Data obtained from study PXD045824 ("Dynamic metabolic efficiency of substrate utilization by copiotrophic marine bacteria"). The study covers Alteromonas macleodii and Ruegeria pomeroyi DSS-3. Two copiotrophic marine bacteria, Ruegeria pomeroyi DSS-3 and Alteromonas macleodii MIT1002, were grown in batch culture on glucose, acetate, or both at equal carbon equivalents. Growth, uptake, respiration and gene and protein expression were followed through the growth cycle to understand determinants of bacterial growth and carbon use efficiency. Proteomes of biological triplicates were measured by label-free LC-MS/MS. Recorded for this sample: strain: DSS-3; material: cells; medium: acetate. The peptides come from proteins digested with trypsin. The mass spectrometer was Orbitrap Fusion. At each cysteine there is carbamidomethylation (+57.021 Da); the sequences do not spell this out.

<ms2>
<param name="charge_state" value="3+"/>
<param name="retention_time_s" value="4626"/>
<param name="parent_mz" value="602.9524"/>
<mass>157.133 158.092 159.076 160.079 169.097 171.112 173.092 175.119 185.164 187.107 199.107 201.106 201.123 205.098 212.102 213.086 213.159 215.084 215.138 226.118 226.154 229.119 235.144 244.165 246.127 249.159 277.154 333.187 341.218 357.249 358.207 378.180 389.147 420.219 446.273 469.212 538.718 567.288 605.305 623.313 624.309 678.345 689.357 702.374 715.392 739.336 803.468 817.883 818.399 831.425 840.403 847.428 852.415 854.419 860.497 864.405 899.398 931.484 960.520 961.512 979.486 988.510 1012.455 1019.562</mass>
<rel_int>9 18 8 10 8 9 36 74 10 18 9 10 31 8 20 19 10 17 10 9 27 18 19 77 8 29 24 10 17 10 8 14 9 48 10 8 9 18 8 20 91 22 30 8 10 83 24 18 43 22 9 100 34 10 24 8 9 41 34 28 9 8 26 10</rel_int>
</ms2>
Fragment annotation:
175.119: y1 +R
333.187: y3 +SA
420.219: y4 +S
567.288: y5 +F
624.309: y6 +G
739.336: y7 +D
852.415: y8 +L
1012.455: y9 +C
817.883: y15++
173.092: b2 +AT
158.092: y1-NH3
469.212: b9-H2O++
389.147: internal-CLD
623.313: internal-PSHSTL
Possible identities:
1. ATPSHSTLCLDGFSSAR (99%)
Modifications: only the fixed ones
Formula: C75H119N23O27S
Calculated monoisotopic mass: 1805.8366 Da
Matched intensity: 34%
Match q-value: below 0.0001
Protein: Heparinase II/III-like C-terminal domain-containing protein (SPO3375, Q5LN37)
Position in protein: 365-381
Species: Ruegeria pomeroyi
Order not fixed by the main ion series: A1-T2, P3-L8, S15-A16